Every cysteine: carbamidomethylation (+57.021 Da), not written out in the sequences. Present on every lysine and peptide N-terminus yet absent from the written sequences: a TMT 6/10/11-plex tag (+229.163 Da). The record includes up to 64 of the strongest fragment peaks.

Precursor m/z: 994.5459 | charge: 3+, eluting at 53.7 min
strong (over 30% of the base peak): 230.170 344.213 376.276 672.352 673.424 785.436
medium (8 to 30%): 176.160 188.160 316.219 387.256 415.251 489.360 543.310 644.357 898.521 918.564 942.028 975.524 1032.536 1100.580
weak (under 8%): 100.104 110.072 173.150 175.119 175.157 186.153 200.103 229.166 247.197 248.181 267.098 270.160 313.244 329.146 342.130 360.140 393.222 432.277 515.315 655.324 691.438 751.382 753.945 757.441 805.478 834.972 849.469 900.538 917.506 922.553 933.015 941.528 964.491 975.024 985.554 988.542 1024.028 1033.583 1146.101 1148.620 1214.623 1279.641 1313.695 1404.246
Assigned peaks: y1 +K (376.276); y2 +L (489.360); y3 +W[Oxidation] (691.438); y4 +N (805.478); y5 +L (918.564); y6 +D (1033.583); y7 +D (1148.620); y9++ +YK (834.972); y11++ +NV (941.528); b1 +N (344.213); b2 +A (415.251); b3 +Q (543.310); b4 +E (672.352); b5 +I (785.436); b6 +L (898.521); b7 +S (985.554); b8 +D (1100.580); b9 +N (1214.623); b10 +V (1313.695); b12++ +YK (917.506); b13++ +D (975.024); b14++ +D (1032.536); b16++ +LN (1146.101); y3-H2O (673.424); y11-NH3++ (933.015); b4-NH3 (655.324); b14-NH3++ (1024.028); a1 (316.219); a2 (387.256); a3 (515.315); a4 (644.357); a5 (757.441); parent-H2O+++ (988.542); int. AQ (200.103); int. AQE (329.146); int. YKDD (751.382); tag ion (230.170); y11++ 13C (942.028); b13++ 13C (975.524)
Likeliest peptide: NAQEILSDNVYKDDLNW[Oxidation]LK, probability 0.90
Modified residues: oxidation on W17 | Mass error: +1.5 ppm | Explained intensity: 85% | Bond coverage: 17 of 18 | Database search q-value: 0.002 | From protein: Nebulin (Neb, A0A571BF58) | Protein's organism: Mus musculus | Order taken from the database: Y11-K12

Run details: The origin of the sample is Mus musculus. Recorded for this sample: strain: C57BL/6 background; material: tibialis anterior muscle; health: mixed: healthy and Duchenne muscular dystrophy models; time: 16 weeks of age; multiplexed genotypes: wild type, mdx, mdx52 (3 mice each); fraction: IEF fraction 32. The peptides result from digestion with trypsin. Precursors were fragmented using HCD; instrument: Q Exactive.